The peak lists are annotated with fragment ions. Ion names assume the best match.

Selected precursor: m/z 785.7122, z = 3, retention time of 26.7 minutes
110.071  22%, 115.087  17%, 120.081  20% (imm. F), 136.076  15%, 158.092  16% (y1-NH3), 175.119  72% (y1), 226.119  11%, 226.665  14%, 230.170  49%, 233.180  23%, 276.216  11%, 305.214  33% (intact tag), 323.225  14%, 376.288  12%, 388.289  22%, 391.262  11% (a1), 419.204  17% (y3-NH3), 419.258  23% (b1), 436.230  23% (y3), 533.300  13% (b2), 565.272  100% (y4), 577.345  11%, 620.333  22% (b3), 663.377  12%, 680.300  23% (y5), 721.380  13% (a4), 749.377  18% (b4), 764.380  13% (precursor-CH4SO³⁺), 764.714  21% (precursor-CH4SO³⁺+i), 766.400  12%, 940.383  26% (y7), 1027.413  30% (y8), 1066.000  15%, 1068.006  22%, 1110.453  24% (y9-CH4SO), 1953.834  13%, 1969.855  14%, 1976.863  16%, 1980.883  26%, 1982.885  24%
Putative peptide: [+304.2071]-NNSEK[+304.2071]M[+15.9949]SMEDENFR
Assignment confidence: 99%
Modifications: a TMTpro tag on the N-terminus, a TMTpro tag on K5 and oxidation on M6
Formula: C84[13C]14H157N23[15N]4O35S2
Theoretical neutral mass: 2354.1128 Da
Mass error: +0.8 ppm
Explained intensity: 58%
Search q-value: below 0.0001
Protein match: Zinc finger CCCH domain-containing protein 14 (ZC3H14, Q6PJT7)
Residues: 279-292
Observed mass: 2354.115 Da
Stretches of unproven order: K5-M6, M8-E9, N12-F13

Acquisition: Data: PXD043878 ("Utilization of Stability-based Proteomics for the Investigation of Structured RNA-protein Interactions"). This sample is of Homo sapiens origin. Digestion protease: trypsin. The mass spectrometer used was Orbitrap Exploris 480, with HCD as the fragmentation method.